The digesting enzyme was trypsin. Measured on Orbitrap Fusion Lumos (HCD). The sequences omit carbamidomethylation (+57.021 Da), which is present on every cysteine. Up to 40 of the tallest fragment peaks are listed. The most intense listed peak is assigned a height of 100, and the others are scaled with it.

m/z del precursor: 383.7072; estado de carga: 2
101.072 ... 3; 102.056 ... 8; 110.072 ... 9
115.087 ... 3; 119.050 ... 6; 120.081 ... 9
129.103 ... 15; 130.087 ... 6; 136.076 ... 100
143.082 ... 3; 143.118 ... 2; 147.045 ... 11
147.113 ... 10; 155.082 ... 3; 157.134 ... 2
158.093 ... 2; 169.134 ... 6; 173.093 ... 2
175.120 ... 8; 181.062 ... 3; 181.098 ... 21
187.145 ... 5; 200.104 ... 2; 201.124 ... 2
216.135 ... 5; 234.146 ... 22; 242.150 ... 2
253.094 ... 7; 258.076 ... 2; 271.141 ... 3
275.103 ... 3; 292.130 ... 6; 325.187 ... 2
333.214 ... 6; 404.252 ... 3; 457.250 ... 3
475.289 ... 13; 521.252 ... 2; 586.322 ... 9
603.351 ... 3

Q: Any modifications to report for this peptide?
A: Modifications to report: none.

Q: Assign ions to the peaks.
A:
m/z 147.113: y1+
m/z 234.146: y2+
m/z 333.214: y3+
m/z 404.252: y4+
m/z 475.289: y5+
m/z 603.351: y6+
m/z 292.130: b2+
m/z 129.103: y1-H2O+
m/z 130.087: y1-NH3+
m/z 216.135: y2-H2O+
m/z 586.322: y6-NH3+
m/z 275.103: b2-NH3+
m/z 115.087: AA-CO internal
m/z 143.082: AA internal
m/z 200.104: QA internal
m/z 242.150: AAV internal
m/z 271.141: QAA internal
m/z 101.072: imm Q
m/z 136.076: imm Y

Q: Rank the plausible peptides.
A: YQAAVSK
Chance of being right: 0.99
Alternative assignments: none